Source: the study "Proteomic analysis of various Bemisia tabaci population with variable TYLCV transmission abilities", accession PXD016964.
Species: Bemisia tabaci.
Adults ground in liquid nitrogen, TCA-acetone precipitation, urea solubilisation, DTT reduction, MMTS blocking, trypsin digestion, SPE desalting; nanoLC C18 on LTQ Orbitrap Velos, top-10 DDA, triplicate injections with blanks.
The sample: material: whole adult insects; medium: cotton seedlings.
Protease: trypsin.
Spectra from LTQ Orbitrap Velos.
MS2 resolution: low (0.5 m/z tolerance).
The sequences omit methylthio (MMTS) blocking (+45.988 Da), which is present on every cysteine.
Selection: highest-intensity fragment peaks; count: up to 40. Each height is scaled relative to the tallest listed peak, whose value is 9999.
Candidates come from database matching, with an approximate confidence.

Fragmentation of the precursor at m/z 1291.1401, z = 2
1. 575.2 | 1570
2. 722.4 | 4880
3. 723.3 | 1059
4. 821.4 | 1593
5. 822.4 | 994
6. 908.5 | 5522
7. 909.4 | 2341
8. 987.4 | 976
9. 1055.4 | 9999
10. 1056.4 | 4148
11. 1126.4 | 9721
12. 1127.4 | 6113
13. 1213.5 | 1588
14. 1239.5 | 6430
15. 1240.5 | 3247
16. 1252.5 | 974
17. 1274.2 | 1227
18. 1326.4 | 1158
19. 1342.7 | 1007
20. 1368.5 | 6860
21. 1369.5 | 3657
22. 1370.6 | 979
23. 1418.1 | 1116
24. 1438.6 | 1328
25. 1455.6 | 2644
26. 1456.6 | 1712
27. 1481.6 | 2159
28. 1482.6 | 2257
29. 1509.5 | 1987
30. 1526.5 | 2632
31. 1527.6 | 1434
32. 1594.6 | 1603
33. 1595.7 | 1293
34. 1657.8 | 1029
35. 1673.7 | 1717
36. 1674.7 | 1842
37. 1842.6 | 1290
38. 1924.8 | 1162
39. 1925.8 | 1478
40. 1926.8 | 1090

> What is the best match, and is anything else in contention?
NLSDQVSNELLELAFSVFGEVDR
Assignment confidence: 0.99
Also possible: none in contention

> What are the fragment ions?
1055.4,y9
1126.4,y10
1368.5,y12
1239.5,y11
1127.4,y10 isotope
908.5,y8
722.4,y6
1056.4,y9 isotope
1369.5,y12 isotope
1240.5,y11 isotope
1455.6,b13
1526.5,b14
909.4,y8 isotope
1482.6,y13 isotope
1481.6,y13
1509.5,b14-NH3
1674.7,b15 isotope
1673.7,b15
1456.6,b13 isotope
1594.6,y14
821.4,y7
1213.5,b11
575.2,y5
1925.8,y17 isotope
1527.6,b14 isotope
1438.6,b13-NH3
1595.7,y14 isotope
1924.8,y17
723.3,y6 isotope
1342.7,b12
822.4,y7 isotope
987.4,b9